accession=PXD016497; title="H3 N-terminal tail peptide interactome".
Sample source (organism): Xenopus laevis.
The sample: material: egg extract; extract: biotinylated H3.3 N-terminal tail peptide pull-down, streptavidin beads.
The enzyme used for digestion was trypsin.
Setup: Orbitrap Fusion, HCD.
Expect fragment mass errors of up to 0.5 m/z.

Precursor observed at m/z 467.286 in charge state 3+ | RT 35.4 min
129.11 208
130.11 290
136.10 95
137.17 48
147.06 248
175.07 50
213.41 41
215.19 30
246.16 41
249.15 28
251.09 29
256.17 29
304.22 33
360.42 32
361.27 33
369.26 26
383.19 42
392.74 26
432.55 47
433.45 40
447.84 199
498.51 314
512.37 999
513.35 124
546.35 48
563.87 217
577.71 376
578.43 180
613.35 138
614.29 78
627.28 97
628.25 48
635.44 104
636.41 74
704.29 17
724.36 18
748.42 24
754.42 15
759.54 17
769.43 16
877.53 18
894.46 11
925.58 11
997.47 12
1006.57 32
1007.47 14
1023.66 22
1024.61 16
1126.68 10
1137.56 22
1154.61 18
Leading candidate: LRRLLLEEMVK
Reliability: high
Modifications: none
Monoisotopic mass: 1398.8381 Da
Share of listed intensity explained: 58%
Cleavages seen: 7 of 10
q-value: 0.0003
Precursor neutral mass: 1398.836 Da
Order not shown by the fragments: L1-R2, R3-L5
Assigned peaks: {"y1-H2O": 129.11, "y1-NH3": 130.11, "b2++": 136.10, "y1": 147.06, "y2": 246.16, "b6++": 383.19, "b7++": 447.84, "b8++": 512.37, "b9++": 577.71, "b10++": 627.28, "y6": 748.42, "b8-NH3": 1006.57, "b8-NH3 iso1": 1007.47, "b8": 1023.66, "b8 iso1": 1024.61, "b9-NH3": 1137.56, "b9": 1154.61}